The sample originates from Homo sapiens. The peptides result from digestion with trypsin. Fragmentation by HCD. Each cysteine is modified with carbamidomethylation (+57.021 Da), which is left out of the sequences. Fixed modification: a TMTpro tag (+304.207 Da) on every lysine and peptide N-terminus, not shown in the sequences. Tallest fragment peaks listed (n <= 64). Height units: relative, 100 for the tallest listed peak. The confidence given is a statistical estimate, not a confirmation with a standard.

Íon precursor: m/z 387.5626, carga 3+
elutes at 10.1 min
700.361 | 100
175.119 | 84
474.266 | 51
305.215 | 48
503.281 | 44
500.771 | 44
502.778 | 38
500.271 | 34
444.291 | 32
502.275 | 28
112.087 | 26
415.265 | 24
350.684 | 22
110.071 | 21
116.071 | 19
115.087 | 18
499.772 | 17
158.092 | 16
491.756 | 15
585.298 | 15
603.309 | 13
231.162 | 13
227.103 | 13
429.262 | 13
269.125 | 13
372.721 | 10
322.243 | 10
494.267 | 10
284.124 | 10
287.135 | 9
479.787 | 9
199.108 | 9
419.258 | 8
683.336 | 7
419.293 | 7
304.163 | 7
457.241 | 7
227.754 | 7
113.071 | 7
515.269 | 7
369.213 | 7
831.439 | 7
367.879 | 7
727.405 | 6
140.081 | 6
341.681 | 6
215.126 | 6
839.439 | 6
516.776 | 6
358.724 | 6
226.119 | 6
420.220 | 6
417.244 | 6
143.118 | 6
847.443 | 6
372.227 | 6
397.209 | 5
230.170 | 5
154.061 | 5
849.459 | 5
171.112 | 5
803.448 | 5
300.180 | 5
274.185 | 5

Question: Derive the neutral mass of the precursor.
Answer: Applying (m/z − 1.00728) × 3 yields 1159.666 Da.

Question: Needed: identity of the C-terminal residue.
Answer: Arginine, written R.

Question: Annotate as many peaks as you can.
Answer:
- 700.361: y6
- 175.119: y1
- 474.266: y4
- 305.215: cleaved tag
- 112.087: imm R-17
- 350.684: y6^2
- 158.092: y1-17
- 585.298: y5-18
- 603.309: y5
- 231.162: b1^2
- 429.262: b5^2
- 372.721: b4^2
- 284.124: int. PEG
- 287.135: y2-17
- 683.336: y6-17
- 304.163: y2
- 457.241: y4-17
- 727.405: b4-17
- 341.681: y6-18^2
- 417.244: y3
- 397.209: int. PEGI

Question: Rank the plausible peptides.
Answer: RPEGIER
Est. probability: 99%